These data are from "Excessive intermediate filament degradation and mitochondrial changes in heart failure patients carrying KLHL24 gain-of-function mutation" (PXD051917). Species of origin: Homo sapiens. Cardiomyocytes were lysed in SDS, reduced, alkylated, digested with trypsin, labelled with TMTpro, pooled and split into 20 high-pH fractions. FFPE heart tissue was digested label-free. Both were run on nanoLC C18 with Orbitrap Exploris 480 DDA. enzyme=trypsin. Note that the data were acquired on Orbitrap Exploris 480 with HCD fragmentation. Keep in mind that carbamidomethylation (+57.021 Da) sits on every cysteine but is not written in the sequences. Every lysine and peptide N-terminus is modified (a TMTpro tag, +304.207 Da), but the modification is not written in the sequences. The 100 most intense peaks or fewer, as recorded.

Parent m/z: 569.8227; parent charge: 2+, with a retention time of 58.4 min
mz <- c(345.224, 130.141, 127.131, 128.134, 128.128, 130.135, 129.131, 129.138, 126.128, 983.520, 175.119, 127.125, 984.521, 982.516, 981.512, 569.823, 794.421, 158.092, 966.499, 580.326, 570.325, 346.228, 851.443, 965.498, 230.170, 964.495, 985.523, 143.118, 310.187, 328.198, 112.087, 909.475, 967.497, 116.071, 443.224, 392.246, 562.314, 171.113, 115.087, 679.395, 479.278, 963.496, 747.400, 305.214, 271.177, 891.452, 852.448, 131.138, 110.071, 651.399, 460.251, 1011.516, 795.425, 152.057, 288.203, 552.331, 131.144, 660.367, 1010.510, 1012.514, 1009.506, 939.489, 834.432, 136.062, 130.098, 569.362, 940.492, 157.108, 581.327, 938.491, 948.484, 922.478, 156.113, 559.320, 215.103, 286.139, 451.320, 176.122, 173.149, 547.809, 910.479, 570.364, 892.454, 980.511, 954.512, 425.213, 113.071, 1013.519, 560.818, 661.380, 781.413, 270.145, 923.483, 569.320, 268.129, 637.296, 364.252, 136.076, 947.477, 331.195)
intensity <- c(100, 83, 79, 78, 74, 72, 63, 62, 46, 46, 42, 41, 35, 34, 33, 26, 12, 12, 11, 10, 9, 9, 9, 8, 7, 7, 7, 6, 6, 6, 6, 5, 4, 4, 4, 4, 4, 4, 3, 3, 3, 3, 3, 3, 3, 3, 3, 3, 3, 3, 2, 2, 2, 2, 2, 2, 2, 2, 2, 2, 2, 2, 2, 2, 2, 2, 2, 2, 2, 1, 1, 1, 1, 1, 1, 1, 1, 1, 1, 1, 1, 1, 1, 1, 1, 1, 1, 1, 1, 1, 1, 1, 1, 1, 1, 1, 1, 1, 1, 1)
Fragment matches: 175.119 y1 +R; 288.203 y2 +L; 345.224 y3 +G; 460.251 y4 +D; 559.320 y5 +V; 660.367 y6 +T; 747.400 y7 +S; 392.246 b1 +S; 479.278 b2 +S; 580.326 b3 +T; 679.395 b4 +V; 794.421 b5 +D; 851.443 b6 +G; 157.108 y1-H2O; 158.092 y1-NH3; 271.177 y2-NH3; 328.198 y3-NH3; 443.224 y4-NH3; 562.314 b3-H2O; 661.380 b4-H2O; 364.252 a1; 552.331 a3; 651.399 a4; 560.818 prec-H2O(2+); 569.823 prec(2+); 143.118 internal-GL-CO; 171.113 internal-GL; 215.103 internal-VD; 286.139 internal-DGL; 112.087 imm R-NH3; 305.214 cleaved tag; 126.128 tag reporter; 127.125 tag reporter; 127.131 tag reporter; 128.128 tag reporter; 128.134 tag reporter; 129.131 tag reporter; 129.138 tag reporter; 130.135 tag reporter; 130.141 tag reporter; 131.138 tag reporter; 131.144 tag reporter; 176.122 y1 isotope; 346.228 y3 isotope; 570.325 prec(2+) isotope; 581.327 b3 isotope; 795.425 b5 isotope; 852.448 b6 isotope
Proposed sequence: SSTVDGLR (prob. 99%)
PTMs: only the fixed ones; Calculated mass: 1137.6314 Da; Explained intensity: 77%; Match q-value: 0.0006; From protein: Ashwin (C2orf49, Q9BVC5); Residues: 90-97; Neutral mass: 1137.631 Da